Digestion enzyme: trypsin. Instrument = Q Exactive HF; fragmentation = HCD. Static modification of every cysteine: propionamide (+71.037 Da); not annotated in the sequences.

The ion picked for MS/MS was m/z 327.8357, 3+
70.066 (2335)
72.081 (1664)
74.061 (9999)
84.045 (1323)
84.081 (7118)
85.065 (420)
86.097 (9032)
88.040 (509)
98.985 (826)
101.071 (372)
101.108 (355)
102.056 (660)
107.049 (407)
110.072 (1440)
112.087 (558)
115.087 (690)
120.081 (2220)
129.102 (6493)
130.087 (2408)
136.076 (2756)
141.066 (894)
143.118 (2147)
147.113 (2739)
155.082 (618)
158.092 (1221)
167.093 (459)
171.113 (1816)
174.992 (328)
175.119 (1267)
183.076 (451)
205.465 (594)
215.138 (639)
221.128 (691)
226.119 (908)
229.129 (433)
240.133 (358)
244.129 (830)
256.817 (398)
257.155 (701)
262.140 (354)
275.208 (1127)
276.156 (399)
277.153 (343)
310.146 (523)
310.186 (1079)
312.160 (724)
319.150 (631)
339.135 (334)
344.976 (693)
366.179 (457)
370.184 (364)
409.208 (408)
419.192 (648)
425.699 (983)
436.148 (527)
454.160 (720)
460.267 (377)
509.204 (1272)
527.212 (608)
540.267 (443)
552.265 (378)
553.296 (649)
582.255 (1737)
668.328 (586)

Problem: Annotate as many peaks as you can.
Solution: 147.113 (y(1) +K), 74.061 (y(1)++), 275.208 (y(2) +K), 553.296 (y(4) +YD), 277.153 (y(4)++), 668.328 (y(5) +D), 370.184 (y(6)++ +A), 129.102 (y(1)-H2O), 130.087 (y(1)-NH3), 425.699 (y(7)-H2O++), 215.138 (a(2)), 84.045 (immonium E-H2O), 84.081 (immonium K-NH3), 86.097 (immonium L/I), 88.040 (immonium D), 101.108 (immonium K), 102.056 (immonium E), 136.076 (immonium Y)

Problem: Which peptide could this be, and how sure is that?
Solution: LEADYDKK - confident

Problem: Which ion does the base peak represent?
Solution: m/z 74.061 is y(1)++: the last residue (K), charge 2+.

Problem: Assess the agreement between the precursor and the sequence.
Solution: Calculation gives m/z 327.8344, hence an error of +3.9 ppm.